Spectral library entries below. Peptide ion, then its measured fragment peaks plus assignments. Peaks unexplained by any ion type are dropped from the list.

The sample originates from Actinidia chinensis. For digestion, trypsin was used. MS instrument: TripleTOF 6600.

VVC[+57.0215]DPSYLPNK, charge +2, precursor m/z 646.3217
136.074 <6%> "immonium Y"
147.110 <6%> "y1"
171.151 <35%> "a2"
199.143 <28%> "b2"
276.063 <16%> "int(C[+57.0215]D)"
358.207 <29%> "y3"
361.191 <12%> "y6(2+)"
375.133 <10%> "int(VC[+57.0215]D)"
818.442 <100%> "y7"
933.471 <36%> "y8"
934.449 <6%> "b8"
1076.464 <6%> "y9-NH3"
1093.503 <91%> "y9"
1192.556 <6%> "y10"
ID confidence: 99%

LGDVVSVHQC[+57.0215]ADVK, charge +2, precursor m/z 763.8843
246.183 <7%> "y2"
371.193 <6%> "int(GDVV)"
553.294 <4%> "b6-H2O"
571.787 <4%> "y10(2+)"
670.386 <4%> "b7"
720.346 <4%> "y6"
807.443 <6%> "b8"
857.415 <7%> "y7"
918.455 <7%> "b9-NH3"
956.473 <6%> "y8"
1043.499 <17%> "y9"
1142.556 <6%> "y10"
1166.565 <2%> "b11"
1281.575 <19%> "b12"
1526.765 <100%> "prec"
ID confidence: 99%

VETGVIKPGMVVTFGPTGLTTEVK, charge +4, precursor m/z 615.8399
120.081 <100%> "immonium F"
201.121 <33%> "a2"
229.117 <53%> "b2"
246.178 <20%> "y2"
458.257 <27%> "y4-H2O"
577.317 <40%> "y5"
656.377 <27%> "b13(2+)"
690.406 <40%> "y6"
747.431 <87%> "y7"
848.474 <33%> "y8"
858.443 <27%> "y17-H2O(2+)"
927.509 <35%> "y9-H2O"
945.531 <33%> "y9"
1002.536 <34%> "y10"
1012.544 <20%> "b10"
1111.632 <40%> "b11"
1210.695 <20%> "b12"
1232.659 <20%> "y12-H2O"
1250.680 <13%> "y12"
ID confidence: 99%